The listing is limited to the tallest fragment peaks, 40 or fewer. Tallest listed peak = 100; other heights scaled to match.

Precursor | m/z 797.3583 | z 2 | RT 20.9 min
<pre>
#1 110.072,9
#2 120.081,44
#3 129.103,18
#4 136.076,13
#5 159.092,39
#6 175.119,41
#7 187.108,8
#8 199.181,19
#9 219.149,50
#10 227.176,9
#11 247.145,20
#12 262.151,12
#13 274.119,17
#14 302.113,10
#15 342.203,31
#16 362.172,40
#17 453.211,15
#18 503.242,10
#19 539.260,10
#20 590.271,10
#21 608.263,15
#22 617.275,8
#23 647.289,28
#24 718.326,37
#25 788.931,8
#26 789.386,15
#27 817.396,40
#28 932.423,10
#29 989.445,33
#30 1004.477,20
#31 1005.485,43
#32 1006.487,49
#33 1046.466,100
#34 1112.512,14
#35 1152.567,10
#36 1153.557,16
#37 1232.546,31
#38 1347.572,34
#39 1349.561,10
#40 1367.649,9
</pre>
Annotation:
110.072  imm(H)
120.081  imm(F)
136.076  imm(Y)
159.092  imm(W)
175.119  y1
219.149  a2
247.145  b2
274.119  internal-DW-CO
302.113  internal-DW
362.172  b3
453.211  y3
590.271  y4
608.263  y11-NH3++
647.289  y5
718.326  y6
817.396  y7
932.423  y8
989.445  y9
1046.466  y10
1232.546  y11
1347.572  y12
Likeliest peptide: VFDWGGDVAGHYDR, 99%
PTMs: none; Theoretical neutral mass: 1592.7008 Da; Error: +0.8 ppm; Backbone bonds with an ion: 11 of 13; Protein: Porin, putative (VC_0972, Q9KTD0); Position in protein: 138-151; Taxon: Vibrio cholerae; Order not fixed by the main ion series: V1-F2, Y12-D13

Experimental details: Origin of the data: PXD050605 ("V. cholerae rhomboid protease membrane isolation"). Organism of origin: Vibrio cholerae O1 biovar El Tor str. N16961. Experimental condition: strain: N16961; material: membrane fraction; fraction: gel band 10. Enzyme used for proteolysis: trypsin. Which instrument? Orbitrap Fusion Lumos.